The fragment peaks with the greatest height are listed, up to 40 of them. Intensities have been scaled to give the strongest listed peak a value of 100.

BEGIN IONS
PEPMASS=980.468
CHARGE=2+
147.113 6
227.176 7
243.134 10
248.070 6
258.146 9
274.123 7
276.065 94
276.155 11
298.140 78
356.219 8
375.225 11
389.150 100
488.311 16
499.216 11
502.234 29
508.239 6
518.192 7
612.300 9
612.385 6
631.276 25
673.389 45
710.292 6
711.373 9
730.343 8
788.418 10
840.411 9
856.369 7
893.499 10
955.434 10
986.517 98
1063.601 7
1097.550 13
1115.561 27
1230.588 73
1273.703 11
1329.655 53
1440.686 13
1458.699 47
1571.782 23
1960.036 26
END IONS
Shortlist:
#1 DC(cam)LLEVDEPTDGQLVEK, 0.99
PTMs: carbamidomethylation on C2; Elemental formula: C82H134N20O33S; Monoisotopic mass: 1958.9143 Da; Explained intensity: 80%; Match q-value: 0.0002; From protein: Polyketide cyclase / dehydrase and lipid transport (SRIMR7_07185, A0ABY3YVW3); Position in protein: 67-83; Protein's organism: Streptomyces rimosus
Annotated peaks: y1+ (147.113), int. LL (227.176), int. LE (243.134), a2+ (248.070), y2-H2O+ (258.146), int. C(cam)L (274.123), b2+ (276.065), y2+ (276.155), int. LLE (356.219), y3+ (375.225), b3+ (389.150), y4+ (488.311), int. PTDGQ (499.216), b4+ (502.234), int. PTDGQL (612.300), b5+ (631.276), y6+ (673.389), b6+ (730.343), y7+ (788.418), y9+ (986.517), y10-H2O+ (1097.550), y10+ (1115.561), y11+ (1230.588), y12+ (1329.655), y13-H2O+ (1440.686), y13+ (1458.699), y14+ (1571.782)

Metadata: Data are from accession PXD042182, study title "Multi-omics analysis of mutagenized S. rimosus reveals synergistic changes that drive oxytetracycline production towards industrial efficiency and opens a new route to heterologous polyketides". Source organism: Streptomyces rimosus subsp. rimosus. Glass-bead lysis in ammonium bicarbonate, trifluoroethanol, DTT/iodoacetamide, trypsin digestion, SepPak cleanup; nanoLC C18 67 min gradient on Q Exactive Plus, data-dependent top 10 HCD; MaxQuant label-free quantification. Experimental condition: material: cells. The digest was prepared with trypsin. Fragment m/z values are singly charged equivalents where a charge could be assigned, and as recorded otherwise.